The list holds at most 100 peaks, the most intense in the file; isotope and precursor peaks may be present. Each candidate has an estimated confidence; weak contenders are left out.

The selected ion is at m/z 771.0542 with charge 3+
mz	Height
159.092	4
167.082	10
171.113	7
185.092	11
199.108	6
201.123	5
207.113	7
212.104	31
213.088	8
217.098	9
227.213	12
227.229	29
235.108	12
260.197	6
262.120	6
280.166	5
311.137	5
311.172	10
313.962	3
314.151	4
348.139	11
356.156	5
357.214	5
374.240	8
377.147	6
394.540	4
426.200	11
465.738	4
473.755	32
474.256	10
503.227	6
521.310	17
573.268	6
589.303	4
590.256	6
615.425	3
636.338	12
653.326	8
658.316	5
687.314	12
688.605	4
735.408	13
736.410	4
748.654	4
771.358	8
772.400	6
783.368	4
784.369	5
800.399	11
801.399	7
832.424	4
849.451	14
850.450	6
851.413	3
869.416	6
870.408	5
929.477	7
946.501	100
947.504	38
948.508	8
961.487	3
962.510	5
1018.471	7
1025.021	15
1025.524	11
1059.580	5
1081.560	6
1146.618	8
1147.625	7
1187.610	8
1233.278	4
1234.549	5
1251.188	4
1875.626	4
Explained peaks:
- y8, 946.501
- y8 isotope, 947.504
- y8^2, 473.755
- int. PN, 212.104
- y4, 521.310
- y7, 849.451
- y6, 735.408
- b2, 235.108
- int. PNVDFN, 687.314
- y5, 636.338
- int. PS, 185.092
- int. PNVD, 426.200
- b3-H2O, 348.139
- int. PNV, 311.172
- int. PS-H2O, 167.082
- y8^2 isotope, 474.256
- b2-H2O, 217.098
- y8 2nd isotope, 948.508
- y3, 374.240
- y10, 1146.618
- a2, 207.113
- y8-NH3, 929.477
- y10 isotope, 1147.625
- b10, 1018.471
- y7 isotope, 850.450
- int. PNVDF, 573.268
- int. NF, 262.120
- y2, 260.197
- int. DFN, 377.147
- b12-H2O, 1234.549
- y9, 1059.580
- int. SGPN, 356.156
- int. SI, 201.123
- y3-NH3, 357.214
- y6 isotope, 736.410
- y7-NH3, 832.424
Shortlist:
* FSMPSISGPNFSLPNVDFNLK: near certain
Elemental formula: C106H159N25O31S | Theoretical neutral mass: 2310.1355 Da | Explained intensity: 65% | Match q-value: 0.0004 | From protein: AHNAK nucleoprotein (ahnak, F1QZ50) | Species: Danio rerio | Observed mass: 2310.141 Da

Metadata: The sample was obtained from Danio rerio. Digest: trypsin. For these spectra the fragmentation method was HCD.